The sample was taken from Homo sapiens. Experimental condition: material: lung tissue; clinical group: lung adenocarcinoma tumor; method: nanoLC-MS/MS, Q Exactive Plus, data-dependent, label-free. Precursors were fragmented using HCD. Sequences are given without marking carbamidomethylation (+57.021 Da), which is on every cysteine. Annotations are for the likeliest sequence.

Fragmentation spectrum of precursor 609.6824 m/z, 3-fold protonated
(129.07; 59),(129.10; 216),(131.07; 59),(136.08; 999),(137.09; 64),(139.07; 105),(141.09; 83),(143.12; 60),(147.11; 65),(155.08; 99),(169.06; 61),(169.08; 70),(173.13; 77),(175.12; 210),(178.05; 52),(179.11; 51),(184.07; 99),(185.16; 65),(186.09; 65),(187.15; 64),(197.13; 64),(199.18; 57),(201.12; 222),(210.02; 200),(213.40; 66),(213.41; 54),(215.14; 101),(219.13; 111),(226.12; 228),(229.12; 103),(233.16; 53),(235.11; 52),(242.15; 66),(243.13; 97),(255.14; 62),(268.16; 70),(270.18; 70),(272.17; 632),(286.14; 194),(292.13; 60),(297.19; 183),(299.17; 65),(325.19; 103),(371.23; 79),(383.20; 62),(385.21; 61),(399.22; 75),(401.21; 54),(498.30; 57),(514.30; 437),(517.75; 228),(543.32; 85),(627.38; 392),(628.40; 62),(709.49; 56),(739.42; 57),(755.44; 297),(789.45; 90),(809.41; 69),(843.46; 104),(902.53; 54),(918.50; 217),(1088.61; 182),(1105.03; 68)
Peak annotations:
- imm Y, 136.08
- y1, 175.12
- int(QG), 186.09
- a2, 201.12
- int(LE-28), 215.14
- b2, 229.12
- int(LQ), 242.15
- int(LE), 243.13
- y2-17, 255.14
- int(GLV), 270.18
- y2, 272.17
- b3, 286.14
- int(YQ), 292.13
- int(LQG), 299.17
- a4, 371.23
- y3-18, 383.20
- int(DGLV), 385.21
- b4, 399.22
- y3, 401.21
- b5, 498.30
- y4, 514.30
- y5, 627.38
- y6, 755.44
- y7, 918.50
- y9, 1088.61
Match: LDGLVLQGLYQLLEPR
Assignment confidence: near certain
Elemental formula: C84H139N21O24
Precursor mass error: -2.6 ppm
Explained intensity: 58%
Protein match: V-type proton ATPase subunit E 1 (ATP6V1E1, P36543)
Taxon: Homo sapiens
Order taken from the database: L1-D2, L6-Q7, G8-L9